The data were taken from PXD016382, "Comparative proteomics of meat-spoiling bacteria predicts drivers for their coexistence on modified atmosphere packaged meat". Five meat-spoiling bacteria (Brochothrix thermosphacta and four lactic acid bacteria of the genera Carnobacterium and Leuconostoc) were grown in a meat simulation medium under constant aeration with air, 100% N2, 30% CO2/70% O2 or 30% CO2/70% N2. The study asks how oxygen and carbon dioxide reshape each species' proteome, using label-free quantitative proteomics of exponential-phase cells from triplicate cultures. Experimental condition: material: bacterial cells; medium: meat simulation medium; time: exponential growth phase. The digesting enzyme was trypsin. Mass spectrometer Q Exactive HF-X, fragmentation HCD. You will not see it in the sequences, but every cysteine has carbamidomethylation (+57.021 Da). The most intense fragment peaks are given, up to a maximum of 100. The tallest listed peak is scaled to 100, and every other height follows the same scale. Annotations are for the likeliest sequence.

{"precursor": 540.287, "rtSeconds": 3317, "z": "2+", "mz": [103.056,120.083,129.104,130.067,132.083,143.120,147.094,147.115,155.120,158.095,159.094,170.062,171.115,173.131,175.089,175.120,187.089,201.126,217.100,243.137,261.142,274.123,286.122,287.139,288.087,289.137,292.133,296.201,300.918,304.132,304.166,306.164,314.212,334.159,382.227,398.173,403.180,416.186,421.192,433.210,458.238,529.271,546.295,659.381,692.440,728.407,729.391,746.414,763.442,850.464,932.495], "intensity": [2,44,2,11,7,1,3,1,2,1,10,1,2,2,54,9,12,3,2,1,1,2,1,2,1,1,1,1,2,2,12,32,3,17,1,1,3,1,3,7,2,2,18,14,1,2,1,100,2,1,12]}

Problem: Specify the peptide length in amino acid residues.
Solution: Peptide length = 8 residues.

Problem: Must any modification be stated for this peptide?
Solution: No, none to report.

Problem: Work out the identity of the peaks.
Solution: 120.083 immonium F; 158.095 y1-NH3; 159.094 immonium W; 173.131 SI-CO internal; 175.120 y1; 201.126 SI internal; 243.137 LE internal; 274.123 WS internal; 287.139 y2-NH3; 296.201 SIL-H2O internal; 304.166 y2; 306.164 a2; 314.212 SIL internal; 334.159 b2; 403.180 b3-H2O; 416.186 y3-NH3; 421.192 b3; 433.210 y3; 458.238 y7-NH3²⁺; 529.271 y4-NH3; 546.295 y4; 659.381 y5; 728.407 y6-H2O; 729.391 y6-NH3; 746.414 y6; 932.495 y7

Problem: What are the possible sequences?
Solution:
- FWSILEER [99%]

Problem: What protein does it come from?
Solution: Anaerobic ribonucleoside-triphosphate reductase (nrdD, A0AAW8RA75, Carnobacterium divergens), residues 451 to 458 (shared; other genes: 1).

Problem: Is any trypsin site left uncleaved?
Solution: Missed cleavages: none.

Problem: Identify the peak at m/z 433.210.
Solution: The identity of the m/z 433.210 peak is y3: the last 3 residues (EER), charge 1+.